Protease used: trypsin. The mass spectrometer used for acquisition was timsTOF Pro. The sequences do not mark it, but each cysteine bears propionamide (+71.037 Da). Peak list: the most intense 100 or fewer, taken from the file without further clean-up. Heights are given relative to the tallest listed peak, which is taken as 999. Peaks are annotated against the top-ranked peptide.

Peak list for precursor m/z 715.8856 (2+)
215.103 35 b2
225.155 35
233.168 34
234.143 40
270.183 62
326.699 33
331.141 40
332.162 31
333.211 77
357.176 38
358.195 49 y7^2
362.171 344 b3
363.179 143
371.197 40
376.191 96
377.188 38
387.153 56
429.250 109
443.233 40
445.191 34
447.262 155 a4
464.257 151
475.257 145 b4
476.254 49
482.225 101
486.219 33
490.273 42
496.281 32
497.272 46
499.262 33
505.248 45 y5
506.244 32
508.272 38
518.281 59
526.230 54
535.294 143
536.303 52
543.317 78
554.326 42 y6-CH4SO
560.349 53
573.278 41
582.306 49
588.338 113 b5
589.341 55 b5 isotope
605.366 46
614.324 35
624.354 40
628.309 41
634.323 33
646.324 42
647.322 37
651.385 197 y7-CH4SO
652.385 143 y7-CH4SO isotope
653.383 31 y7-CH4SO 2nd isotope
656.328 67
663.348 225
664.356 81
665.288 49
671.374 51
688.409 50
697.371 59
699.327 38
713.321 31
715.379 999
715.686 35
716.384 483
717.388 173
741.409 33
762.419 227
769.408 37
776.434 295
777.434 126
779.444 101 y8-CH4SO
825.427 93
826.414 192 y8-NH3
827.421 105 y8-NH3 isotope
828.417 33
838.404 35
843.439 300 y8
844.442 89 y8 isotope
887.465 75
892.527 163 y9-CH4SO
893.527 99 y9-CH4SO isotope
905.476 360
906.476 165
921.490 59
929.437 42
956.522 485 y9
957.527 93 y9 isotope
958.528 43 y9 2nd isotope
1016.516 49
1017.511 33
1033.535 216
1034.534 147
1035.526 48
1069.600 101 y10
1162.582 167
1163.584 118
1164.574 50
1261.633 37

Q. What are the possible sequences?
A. VDFILQPLGM(ox)GPK - 99%
Looks chimeric with: GIVEQEIQAMVSK/2 at m/z 716.38, with y2 (234.143); b3 (270.183); y3 (333.211); y4 (464.257); y5 (535.294); b6 (656.328); y6 (663.348); b7 (769.408); y7 (776.434); y8 (905.476); y9 (1033.535); y10 (1162.582)